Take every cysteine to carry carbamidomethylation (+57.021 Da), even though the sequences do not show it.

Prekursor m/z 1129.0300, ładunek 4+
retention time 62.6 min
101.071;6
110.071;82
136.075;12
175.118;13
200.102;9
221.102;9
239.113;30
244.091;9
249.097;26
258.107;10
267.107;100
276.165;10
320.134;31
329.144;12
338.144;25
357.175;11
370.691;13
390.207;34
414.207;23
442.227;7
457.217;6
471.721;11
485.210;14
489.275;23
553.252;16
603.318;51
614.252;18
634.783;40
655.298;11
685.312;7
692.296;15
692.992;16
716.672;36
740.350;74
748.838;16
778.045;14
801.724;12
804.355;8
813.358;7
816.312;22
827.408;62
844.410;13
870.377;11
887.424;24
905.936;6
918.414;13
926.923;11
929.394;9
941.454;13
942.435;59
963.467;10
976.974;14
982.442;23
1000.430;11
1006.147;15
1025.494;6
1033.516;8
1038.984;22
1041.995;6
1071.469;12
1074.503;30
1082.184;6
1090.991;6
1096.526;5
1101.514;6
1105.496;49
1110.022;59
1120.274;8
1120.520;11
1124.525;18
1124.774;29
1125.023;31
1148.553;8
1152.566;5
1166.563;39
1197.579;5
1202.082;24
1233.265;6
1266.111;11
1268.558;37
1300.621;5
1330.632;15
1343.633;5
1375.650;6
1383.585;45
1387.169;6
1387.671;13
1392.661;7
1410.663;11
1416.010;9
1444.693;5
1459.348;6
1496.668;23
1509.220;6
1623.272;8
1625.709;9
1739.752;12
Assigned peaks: 175.118 y1, 276.165 y2, 390.207 y3, 489.275 y4, 603.318 y5, 370.691 y6^2, 827.408 y7, 414.207 y7^2, 942.435 y8, 471.721 y8^2, 1105.496 y9, 553.252 y9^2, 1268.558 y10, 634.783 y10^2, 1383.585 y11, 692.296 y11^2, 1496.668 y12, 748.838 y12^2, 1625.709 y13, 813.358 y13^2, 1739.752 y14, 870.377 y14^2, 926.923 y15^2, 1090.991 y18^2, 1416.010 y37^3, 267.107 b2, 338.144 b3, 485.210 b4, 614.252 b5, 816.312 b7, 929.394 b8, 1000.430 b9, 1071.469 b10, 804.355 b14^2, 918.414 b16^2, 982.442 b17^2, 655.298 b17^3, 1038.984 b18^2, 692.992 b18^3, 1074.503 b19^2, 716.672 b19^3, 1110.022 b20^2, 740.350 b20^3, 1166.563 b21^2, 778.045 b21^3, 1202.082 b22^2, 801.724 b22^3, 1266.111 b23^2, 844.410 b23^3, 1330.632 b24^2, 887.424 b24^3, 1387.169 b25^2, 1006.147 b27^3, 1082.184 b29^3, 1444.693 y25-NH3^2, 249.097 b2-H2O, 320.134 b3-H2O, 1101.514 b20-NH3^2, 239.113 a2, 457.217 a4, 1124.525 precursor-NH3^4, 200.102 AQ internal, 244.091 QD internal, 258.107 EQ internal, 329.144 AQE internal, 357.175 VEQ internal, 442.227 EQIA internal, 101.071 immonium Q, 110.071 immonium H, 136.075 immonium Y, 1124.774 precursor-NH3^4 isotope, 1125.023 precursor-NH3^4 2nd isotope, 1387.671 b25^2 isotope
Candidate peptides:
- HEAFESDLAAHQDRVEQIAAIAQELNELDYYDSHNVNTR with an M+1 precursor (highly likely, 90%)
Mods: none
Calculated mass: 4511.1014 Da
Backbone bonds with an ion: 32 of 38
Source protein: Alpha-actinin-4 (ACTN4, O43707)
Protein positions: 456-494
Observed mass: 4512.091 Da (M+1 peak)
Order not shown by the fragments: H1-E2, S6-D7, H11-R14, V15-E16

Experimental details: Organism: Homo sapiens. The sample: strain: HEK293; material: cells; extract: total proteome; method: SILAC labelling; fraction: 10. Proteins were digested with trypsin. Fragmented using HCD.